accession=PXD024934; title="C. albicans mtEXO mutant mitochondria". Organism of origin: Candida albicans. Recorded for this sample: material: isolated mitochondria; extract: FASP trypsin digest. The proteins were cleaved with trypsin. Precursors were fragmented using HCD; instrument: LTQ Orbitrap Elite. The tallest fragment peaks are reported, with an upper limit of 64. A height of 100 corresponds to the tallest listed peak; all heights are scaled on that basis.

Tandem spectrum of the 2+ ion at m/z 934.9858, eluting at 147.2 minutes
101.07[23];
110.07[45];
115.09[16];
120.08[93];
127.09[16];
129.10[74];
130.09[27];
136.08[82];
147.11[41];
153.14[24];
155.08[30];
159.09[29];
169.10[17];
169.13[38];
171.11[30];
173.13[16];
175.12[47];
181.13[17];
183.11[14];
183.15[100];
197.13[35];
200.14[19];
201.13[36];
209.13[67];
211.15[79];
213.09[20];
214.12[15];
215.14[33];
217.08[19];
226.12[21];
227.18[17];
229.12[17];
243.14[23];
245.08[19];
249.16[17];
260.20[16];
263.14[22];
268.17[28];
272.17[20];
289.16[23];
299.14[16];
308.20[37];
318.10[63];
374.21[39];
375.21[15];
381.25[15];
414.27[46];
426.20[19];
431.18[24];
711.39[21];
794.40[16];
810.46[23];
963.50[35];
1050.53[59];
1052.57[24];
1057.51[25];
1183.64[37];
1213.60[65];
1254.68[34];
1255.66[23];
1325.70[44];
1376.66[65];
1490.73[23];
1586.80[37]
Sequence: SDDILAAMEIVSALHQR
Probability correct: 0.99
Modified residues: none; Molecular formula: C79H133N23O27S; Calculated mass: 1867.9462 Da; Bonds covered: 9 of 16; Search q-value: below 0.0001; Protein: MIF4G domain-containing protein (CAALFM_C203550CA, A0A1D8PGW7); Residues: 87-103; Species: Candida albicans; Observed mass: 1867.957 Da
Identified fragments: 101.07 -> imm. Q | 110.07 -> imm. H | 175.12 -> y1 | 318.10 -> b3 | 431.18 -> b4 | 711.39 -> y6 | 810.46 -> y7 | 1052.57 -> y9 | 1183.64 -> y10 | 1254.68 -> y11 | 1325.70 -> y12